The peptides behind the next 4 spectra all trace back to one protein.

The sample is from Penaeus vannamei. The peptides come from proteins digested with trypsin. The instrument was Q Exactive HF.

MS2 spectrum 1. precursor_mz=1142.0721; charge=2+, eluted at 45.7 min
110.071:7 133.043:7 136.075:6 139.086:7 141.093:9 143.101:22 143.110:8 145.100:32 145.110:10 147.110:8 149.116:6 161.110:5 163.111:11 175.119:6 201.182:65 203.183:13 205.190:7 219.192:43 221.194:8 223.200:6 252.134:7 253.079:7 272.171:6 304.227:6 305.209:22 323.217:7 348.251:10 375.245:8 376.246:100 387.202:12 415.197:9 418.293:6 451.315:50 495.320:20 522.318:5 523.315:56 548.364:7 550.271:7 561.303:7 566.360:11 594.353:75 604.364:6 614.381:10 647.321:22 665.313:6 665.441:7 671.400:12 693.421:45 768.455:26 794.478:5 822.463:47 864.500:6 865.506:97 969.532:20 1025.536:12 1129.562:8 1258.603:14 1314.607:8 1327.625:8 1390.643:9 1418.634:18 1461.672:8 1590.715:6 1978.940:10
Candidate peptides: {"[iTRAQ8plex]-AFAVEFC[Carbamidomethyl]EC[Carbamidomethyl]PPGYK[iTRAQ8plex]": "secure, 99%"}
Fragment ions: {"imm. C(cam)": 133.043, "imm. Y": 136.075, "int PPG": 252.134, "whole tag": 305.209, "a1": 348.251, "b1": 376.246, "int PPGY": 415.197, "y1": 451.315, "a2": 495.320, "b2": 523.315, "a3": 566.360, "b3": 594.353, "y2": 614.381, "y3": 671.400, "b4": 693.421, "y4": 768.455, "b5": 822.463, "y5": 865.506, "b6": 969.532, "y6": 1025.536, "b7": 1129.562, "b8": 1258.603, "y8": 1314.607, "a9": 1390.643, "b9": 1418.634, "y9": 1461.672, "y10": 1590.715}

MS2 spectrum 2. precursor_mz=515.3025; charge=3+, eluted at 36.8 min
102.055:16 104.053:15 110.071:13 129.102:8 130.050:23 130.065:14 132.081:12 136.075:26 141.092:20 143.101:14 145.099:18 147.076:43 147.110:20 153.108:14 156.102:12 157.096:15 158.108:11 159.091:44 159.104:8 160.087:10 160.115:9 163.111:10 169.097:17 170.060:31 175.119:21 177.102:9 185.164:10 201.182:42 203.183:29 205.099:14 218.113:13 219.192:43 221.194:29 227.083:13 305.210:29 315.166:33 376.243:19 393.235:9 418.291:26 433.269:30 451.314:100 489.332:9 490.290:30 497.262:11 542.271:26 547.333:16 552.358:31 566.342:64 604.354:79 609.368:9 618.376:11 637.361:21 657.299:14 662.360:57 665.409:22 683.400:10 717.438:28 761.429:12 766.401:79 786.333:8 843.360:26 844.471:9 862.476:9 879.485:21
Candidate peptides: {"[iTRAQ8plex]-QGFELVDK[iTRAQ8plex]": "secure, 99%"}
Fragment ions: {"imm. E": 102.055, "whole tag": 305.210, "b1": 433.269, "y1": 451.314, "b2": 490.290, "y2": 566.342, "a3": 609.368, "b3": 637.361, "y3": 665.409, "b4": 766.401, "b5": 879.485}

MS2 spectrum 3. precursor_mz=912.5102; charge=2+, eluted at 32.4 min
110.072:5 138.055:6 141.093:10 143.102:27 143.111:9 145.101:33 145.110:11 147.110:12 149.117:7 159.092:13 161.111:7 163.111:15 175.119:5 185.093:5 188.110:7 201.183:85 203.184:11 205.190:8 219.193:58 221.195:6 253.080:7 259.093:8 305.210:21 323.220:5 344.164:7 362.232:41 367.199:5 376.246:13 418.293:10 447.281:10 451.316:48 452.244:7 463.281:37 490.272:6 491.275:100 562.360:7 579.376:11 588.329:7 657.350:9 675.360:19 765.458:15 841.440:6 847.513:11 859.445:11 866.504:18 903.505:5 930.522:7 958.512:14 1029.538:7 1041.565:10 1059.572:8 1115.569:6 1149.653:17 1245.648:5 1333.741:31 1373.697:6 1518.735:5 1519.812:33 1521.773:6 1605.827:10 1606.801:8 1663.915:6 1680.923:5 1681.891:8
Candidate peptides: {"[iTRAQ8plex]-GEPSPSVTWQK[iTRAQ8plex]": "secure, 99%"}
Fragment ions: {"imm. W": 159.092, "int PS": 185.093, "whole tag": 305.210, "b1": 362.232, "y1": 451.316, "a2": 463.281, "b2": 491.275, "y2": 579.376, "b3": 588.329, "b4-H2O": 657.350, "b4": 675.360, "y3": 765.458, "b6-H2O": 841.440, "b6": 859.445, "y4": 866.504, "p-H2O^2": 903.505, "a7": 930.522, "b7": 958.512, "b8": 1059.572, "y7": 1149.653, "b9": 1245.648, "y9": 1333.741, "b10": 1373.697}

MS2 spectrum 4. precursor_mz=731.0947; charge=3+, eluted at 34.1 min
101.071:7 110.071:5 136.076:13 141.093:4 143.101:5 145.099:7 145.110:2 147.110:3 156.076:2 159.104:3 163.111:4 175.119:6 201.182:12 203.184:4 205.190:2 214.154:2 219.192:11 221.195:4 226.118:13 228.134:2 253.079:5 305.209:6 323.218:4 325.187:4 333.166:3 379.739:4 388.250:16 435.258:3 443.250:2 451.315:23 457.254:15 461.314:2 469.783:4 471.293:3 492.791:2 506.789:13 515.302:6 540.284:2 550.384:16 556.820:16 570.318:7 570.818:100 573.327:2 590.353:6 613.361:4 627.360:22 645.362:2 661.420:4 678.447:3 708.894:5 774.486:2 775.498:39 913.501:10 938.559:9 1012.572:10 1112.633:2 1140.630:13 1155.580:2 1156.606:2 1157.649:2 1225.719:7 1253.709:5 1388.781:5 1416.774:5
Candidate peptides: {"[iTRAQ8plex]-REPPEVQIYPQVK[iTRAQ8plex]": "secure, 99%"}
Fragment ions: {"imm. Q": 101.071, "imm. Y": 136.076, "int PQ": 226.118, "int VQ": 228.134, "whole tag": 305.209, "int PQV": 325.187, "y4-NH3^2": 379.739, "y4^2": 388.250, "y1": 451.315, "b5^2": 457.254, "b1": 461.314, "y5^2": 469.783, "b6^2": 506.789, "y2": 550.384, "b7^2": 570.818, "b2-NH3": 573.327, "b2": 590.353, "b8^2": 627.360, "y3-NH3": 661.420, "y3": 678.447, "b9^2": 708.894, "y4": 775.498, "b5": 913.501, "y5": 938.559, "b6": 1012.572, "a7": 1112.633, "b7": 1140.630, "a8": 1225.719, "b8": 1253.709, "a9": 1388.781, "b9": 1416.774}

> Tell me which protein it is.
Putative basement membrane-specific heparan sulfate proteoglycan core protein isoform X11 (C7M84_005268, A0A3R7SUV3).